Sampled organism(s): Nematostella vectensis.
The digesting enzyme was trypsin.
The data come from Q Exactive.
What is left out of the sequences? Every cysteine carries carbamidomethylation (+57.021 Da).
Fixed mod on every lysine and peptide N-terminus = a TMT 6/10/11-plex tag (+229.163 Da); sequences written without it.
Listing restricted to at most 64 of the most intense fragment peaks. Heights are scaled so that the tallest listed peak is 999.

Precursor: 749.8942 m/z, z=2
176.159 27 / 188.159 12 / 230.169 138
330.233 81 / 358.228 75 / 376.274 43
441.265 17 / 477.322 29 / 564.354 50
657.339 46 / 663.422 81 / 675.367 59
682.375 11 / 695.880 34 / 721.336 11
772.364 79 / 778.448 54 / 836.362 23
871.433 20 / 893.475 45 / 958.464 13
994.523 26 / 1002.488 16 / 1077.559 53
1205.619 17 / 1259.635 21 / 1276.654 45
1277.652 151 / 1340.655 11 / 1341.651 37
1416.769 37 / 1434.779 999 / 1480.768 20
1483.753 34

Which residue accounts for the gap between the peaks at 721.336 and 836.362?
The match is aspartate (D): gap 115.026, residue mass 115.027.

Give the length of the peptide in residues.
Peptide length = 9 residues.

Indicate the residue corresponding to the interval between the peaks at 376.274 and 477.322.
The difference is 101.048, which corresponds to threonine (T), residue mass 101.048.

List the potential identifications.
QM[Oxidation]TDDVSTK [confident]

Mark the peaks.
  230.17 whole tag
  663.42 y4
  330.23 a1
  772.36 b5-CH4SO
  358.23 b1
  778.45 y5
  1077.56 y8-CH4SO
  564.35 y3
  657.34 b4-CH4SO
  893.48 y6
  376.27 y1
  477.32 y2
  994.52 y7
  836.36 b5
  871.43 b6-CH4SO
  441.27 b2-CH4SO
  958.46 b7-CH4SO
  721.34 b4

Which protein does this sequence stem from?
Alpha-macroglobulin receptor-binding domain-containing protein (NEMVEDRAFT_v1g11150, A7SSB9), residues 94 to 102 (shared; other genes: 1).

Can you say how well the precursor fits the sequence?
A theoretical m/z of 749.8948 puts the error at -0.8 ppm.

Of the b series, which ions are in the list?
b1, b4 and b5.